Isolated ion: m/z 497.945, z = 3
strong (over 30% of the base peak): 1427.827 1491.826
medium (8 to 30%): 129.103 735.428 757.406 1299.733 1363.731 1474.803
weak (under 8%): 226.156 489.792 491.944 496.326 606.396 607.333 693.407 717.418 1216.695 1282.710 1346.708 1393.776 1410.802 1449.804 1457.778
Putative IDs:
* KM[+15.9949]LPRDERRFK, 90%
PTMs: oxidation on M2; Chemical formula: C64H110N22O17S; Calculated monoisotopic mass: 1490.8140 Da; Bonds covered: 3 of 10; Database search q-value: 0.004; Source protein: Reticulocalbin-1 (RCN1, Q15293); Residues: 166-176; Protein's organism: Homo sapiens; Residues the ladder does not order: L3-D6, E7-K11
Ion assignments: [(735.43, "y5"), (1216.70, "y9"), (1363.73, "y10"), (757.41, "b6"), (129.10, "y1-H2O"), (717.42, "y5-H2O"), (1299.73, "y10-CH4SO"), (1346.71, "y10-NH3"), (693.41, "b6-CH4SO"), (491.94, "precursor-H2O+++"), (1491.83, "precursor")]

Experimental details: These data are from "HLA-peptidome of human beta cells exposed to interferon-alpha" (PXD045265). Sample origin: Homo sapiens. Sample conditions: strain: ECN90 beta-cell line; material: pancreatic beta cells; treatment: interferon-alpha; fraction: even HPLC fractions pool. No digest: the peptides were measured without adding a protease. The instrument in this experiment was Q Exactive HF.